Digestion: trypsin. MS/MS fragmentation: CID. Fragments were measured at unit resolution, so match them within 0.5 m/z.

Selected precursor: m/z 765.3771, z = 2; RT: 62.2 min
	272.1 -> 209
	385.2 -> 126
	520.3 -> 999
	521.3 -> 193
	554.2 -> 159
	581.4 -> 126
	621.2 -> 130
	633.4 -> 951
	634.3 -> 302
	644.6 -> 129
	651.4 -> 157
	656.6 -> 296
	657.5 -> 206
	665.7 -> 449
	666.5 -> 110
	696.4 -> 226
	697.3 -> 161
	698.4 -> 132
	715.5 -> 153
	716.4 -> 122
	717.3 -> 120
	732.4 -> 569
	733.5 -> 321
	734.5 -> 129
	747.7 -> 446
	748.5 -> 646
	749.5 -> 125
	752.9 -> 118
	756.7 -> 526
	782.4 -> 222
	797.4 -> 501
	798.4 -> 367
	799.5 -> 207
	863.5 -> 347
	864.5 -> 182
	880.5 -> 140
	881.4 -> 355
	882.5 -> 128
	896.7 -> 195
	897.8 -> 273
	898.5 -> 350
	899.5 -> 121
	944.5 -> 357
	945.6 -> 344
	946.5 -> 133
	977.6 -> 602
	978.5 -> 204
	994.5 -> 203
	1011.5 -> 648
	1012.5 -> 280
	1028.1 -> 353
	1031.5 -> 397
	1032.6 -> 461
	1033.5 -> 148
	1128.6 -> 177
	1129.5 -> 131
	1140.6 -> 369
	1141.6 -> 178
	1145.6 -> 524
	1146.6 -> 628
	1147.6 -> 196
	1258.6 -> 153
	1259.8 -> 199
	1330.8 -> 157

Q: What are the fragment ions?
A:
y5: 581.4
y6: 696.4
y7: 797.4
y8: 944.5
y9: 1031.5
y10: 1145.6
y11: 1258.6
y12++: 665.7
b3: 272.1
b4: 385.2
b10-H2O: 1032.6
parent-H2O++: 756.7

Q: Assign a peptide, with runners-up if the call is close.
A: {"SLALNSFTDTDFAK": "very high"}

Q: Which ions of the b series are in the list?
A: b3 and b4.

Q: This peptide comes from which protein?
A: Glycosyl hydrolases family 25 (SAMN02745229_00538, A0A1M5TAY2, Butyrivibrio fibrisolvens), residues 132 to 145.

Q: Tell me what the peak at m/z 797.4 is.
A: m/z 797.4 is identified as y7, representing the last 7 residues (TDTDFAK), charge 1+.